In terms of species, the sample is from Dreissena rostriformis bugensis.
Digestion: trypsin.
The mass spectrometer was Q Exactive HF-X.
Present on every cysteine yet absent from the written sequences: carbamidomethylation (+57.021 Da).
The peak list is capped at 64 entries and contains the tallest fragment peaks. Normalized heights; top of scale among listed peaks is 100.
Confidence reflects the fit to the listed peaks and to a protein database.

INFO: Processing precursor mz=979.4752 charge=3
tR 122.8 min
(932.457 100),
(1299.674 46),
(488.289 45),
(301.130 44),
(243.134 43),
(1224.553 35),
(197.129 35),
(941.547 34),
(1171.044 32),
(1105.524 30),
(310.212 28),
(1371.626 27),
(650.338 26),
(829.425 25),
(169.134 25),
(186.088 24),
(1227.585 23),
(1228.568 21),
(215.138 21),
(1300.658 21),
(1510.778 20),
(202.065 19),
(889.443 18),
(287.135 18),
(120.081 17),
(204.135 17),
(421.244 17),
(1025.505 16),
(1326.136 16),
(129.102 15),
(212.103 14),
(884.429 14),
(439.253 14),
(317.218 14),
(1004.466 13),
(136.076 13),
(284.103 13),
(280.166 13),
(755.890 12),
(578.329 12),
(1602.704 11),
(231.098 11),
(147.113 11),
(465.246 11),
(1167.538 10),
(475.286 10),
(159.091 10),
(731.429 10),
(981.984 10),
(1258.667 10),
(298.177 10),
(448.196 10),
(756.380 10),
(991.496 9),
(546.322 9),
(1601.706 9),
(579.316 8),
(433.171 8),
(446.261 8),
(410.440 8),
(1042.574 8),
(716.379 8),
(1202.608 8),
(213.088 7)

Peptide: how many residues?
It has 28 residues.

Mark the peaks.
147.113 [y1], 204.135 [y2], 317.218 [y3], 446.261 [y4], 731.429 [y7], 716.379 [y14++], 932.457 [y18++], 981.984 [y19++], 1025.505 [y20++], 1105.524 [y21++], 1171.044 [y22++], 186.088 [b2], 287.135 [b3], 1227.585 [b12], 129.102 [y1-H2O], 829.425 [y8-NH3], 465.246 [b5-H2O], 578.329 [b6-H2O], 579.316 [b6-NH3], 280.166 [internal TPV-H2O], 298.177 [internal TPV], 310.212 [internal PVL], 433.171 [internal PGYD], 136.076 [immonium Y]

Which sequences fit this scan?
* ANTPVLMCSVPGYDASGRVDDLATELGK (99%)